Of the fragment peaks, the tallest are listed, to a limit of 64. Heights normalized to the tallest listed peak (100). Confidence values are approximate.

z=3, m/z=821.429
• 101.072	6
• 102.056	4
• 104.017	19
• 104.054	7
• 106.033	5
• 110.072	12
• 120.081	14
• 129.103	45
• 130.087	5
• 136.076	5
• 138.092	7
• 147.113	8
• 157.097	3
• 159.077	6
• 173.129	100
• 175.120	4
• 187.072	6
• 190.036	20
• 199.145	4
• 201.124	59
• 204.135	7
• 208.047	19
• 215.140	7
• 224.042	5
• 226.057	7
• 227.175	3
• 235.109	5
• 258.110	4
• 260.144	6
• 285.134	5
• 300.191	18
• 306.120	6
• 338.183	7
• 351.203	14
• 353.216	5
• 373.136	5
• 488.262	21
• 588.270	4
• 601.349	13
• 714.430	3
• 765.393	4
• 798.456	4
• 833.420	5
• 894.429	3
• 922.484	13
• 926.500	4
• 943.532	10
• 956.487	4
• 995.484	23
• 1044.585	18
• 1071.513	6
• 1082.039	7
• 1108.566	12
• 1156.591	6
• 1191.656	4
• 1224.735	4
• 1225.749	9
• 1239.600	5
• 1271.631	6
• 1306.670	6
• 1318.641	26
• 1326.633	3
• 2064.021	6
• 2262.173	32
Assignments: 147.113 (y1 +K) | 204.135 (y2 +G) | 351.203 (y3 +F) | 488.262 (y4 +H) | 601.349 (y5 +I) | 714.430 (y6 +I) | 943.532 (y8 +TQ) | 1044.585 (y9 +T) | 1191.656 (y10 +F) | 1306.670 (y11 +N[+0.9840]) | 2064.021 (y18) | 1082.039 (y19^2+ +V) | 2262.173 (y20 +V) | 201.124 (b2 +TV) | 300.191 (b3 +V) | 798.456 (b8) | 926.500 (b9 +Q) | 1156.591 (b11 +TE) | 1271.631 (b12 +N[+0.9840]) | 129.103 (y1-H2O) | 130.087 (y1-NH3) | 995.484 (y17-NH3^2+) | 173.129 (a2) | 157.097 (int. VG) | 159.077 (int. GE-CO) | 187.072 (int. GE) | 199.145 (int. VV) | 227.175 (int. II) | 258.110 (int. EQ) | 285.134 (int. HF) | 101.072 (Imm-Q) | 102.056 (Imm-E) | 110.072 (Imm-H) | 120.081 (Imm-F)
First choice: TVVVGRGEQTEN[+0.9840]FTTQIIHFGK - very high, 99%
PTMs: deamidation on N12
Elemental formula: C109H172N30O35
Theoretical neutral mass: 2461.2601 Da
Share of listed intensity explained: 67%
Bonds covered: 15 of 21
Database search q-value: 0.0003
Protein: Iron-sulfur cluster assembly protein SufD (sufD, O32165)
Residues: 290-311
Organism: Bacillus subtilis

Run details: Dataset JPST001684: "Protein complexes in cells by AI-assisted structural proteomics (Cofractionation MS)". The material is from Bacillus subtilis subsp. subtilis str. 168. The peptides come from proteins digested with trypsin. Note that the instrument was Q Exactive.